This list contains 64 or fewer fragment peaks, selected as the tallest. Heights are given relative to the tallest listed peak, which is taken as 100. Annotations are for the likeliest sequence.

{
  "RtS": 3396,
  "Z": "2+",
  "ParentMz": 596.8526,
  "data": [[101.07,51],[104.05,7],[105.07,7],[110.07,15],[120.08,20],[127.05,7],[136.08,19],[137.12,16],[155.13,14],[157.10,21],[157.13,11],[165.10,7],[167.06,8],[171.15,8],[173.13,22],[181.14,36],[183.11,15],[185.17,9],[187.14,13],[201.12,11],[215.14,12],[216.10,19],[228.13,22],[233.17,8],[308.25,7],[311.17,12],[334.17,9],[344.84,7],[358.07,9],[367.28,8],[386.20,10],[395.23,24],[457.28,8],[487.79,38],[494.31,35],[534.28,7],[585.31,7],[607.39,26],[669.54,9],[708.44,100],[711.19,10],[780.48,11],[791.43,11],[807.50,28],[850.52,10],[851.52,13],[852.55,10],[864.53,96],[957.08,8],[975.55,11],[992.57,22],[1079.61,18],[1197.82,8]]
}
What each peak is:
181.14 y1 +R(+6.02)
395.23 y3 +VD
494.31 y4 +V
607.39 y5 +L
708.44 y6 +T
807.50 y7 +V
864.53 y8 +G
992.57 y9 +Q
1079.61 y10 +S
201.12 b2 +LS
386.20 b4 +QG
975.55 y9-NH3
487.79 y9-H2O++
183.11 b2-H2O
311.17 b3-H2O
173.13 a2
157.10 int. GV
187.14 int. TL-CO
215.14 int. TL
216.10 int. SQ
101.07 Q immonium
Call: LSQGVTLVVDR(+6.02)
Match probability: 99%
Other contenders: none close
Molecular formula: C45[13C]6H91N15O17
Calculated mass: 1191.6919 Da
Mass error: -1.0 ppm
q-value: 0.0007
Source protein: Thymidylate kinase (DTYMK, P23919)
Protein positions: 87-97
Measured neutral mass: 1191.691 Da
Order taken from the database: V9-D10

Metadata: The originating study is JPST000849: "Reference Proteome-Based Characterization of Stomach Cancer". Biological source: Homo sapiens. Sample conditions: strain: SNU-1; material: cells; health: stomach cancer; fraction: fraction 7. Cleaved with trypsin. MS instrument: Q Exactive | fragmentation: HCD.